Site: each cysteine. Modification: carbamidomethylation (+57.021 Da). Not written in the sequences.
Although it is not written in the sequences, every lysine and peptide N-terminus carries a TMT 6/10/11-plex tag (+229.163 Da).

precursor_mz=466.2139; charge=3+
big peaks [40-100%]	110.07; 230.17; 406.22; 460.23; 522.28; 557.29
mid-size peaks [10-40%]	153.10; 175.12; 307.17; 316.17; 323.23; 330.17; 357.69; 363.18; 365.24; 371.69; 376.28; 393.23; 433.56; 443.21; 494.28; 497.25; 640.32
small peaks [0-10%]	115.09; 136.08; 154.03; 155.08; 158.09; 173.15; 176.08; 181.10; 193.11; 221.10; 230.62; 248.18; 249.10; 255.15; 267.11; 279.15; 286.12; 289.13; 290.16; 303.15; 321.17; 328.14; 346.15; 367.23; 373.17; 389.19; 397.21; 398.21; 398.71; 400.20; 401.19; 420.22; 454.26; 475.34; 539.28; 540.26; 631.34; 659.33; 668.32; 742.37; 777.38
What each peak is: 110.07 Imm-H; 136.08 Imm-Y; 155.08 internal PG; 158.09 y_1-NH3; 175.12 y_1; 230.17 intact tag; 230.62 y_4++; 249.10 internal EH-H2O; 267.11 internal EH; 279.15 y_5++; 286.12 internal PGM; 289.13 y_2-NH3; 321.17 b_3-H2O++; 330.17 b_3++; 346.15 y_3-NH3; 363.18 y_3; 365.24 a_1; 371.69 b_4-H3PO4++; 389.19 y_7-H3PO4++; 393.23 b_1; 420.22 b_5-H3PO4++; 433.56 precursor-H3PO4+++; 443.21 y_4-NH3; 460.23 y_4; 494.28 a_2; 497.25 b_7-H3PO4++; 522.28 b_2; 540.26 y_5-NH3; 557.29 y_5; 631.34 a_3; 640.32 y_6-H3PO4; 659.33 b_3; 742.37 b_4-H3PO4; 777.38 y_7-H3PO4
Candidate: YEHT(+79.97)PPGMR
Confidence: 0.99
Mods: phosphorylation on T4
Theoretical neutral mass: 1395.6209 Da
Cleavages seen: 7 of 8
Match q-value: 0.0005
Protein: carnosine N-methyltransferase (PF3D7_0309300, O77329)
Neutral mass: 1395.620 Da
Residues whose order the peaks leave open: G7-M8

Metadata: Source organism: Plasmodium falciparum 3D7. Conditions of this sample: strain: 3D7 DiCre PP7-HA:loxP; material: schizonts (saponin-lysed parasite pellet); medium: RPMI 1640 with Albumax II in human erythrocytes; extract: SMOAC phosphopeptide enrichment, basic reversed-phase fractionation; tmt channels: vehicle (DMSO) vs rapamycin-induced PP7 disruption, 5 each; fraction: fraction 4. The peptides result from digestion with trypsin. Instrument and fragmentation method: Orbitrap Eclipse, HCD.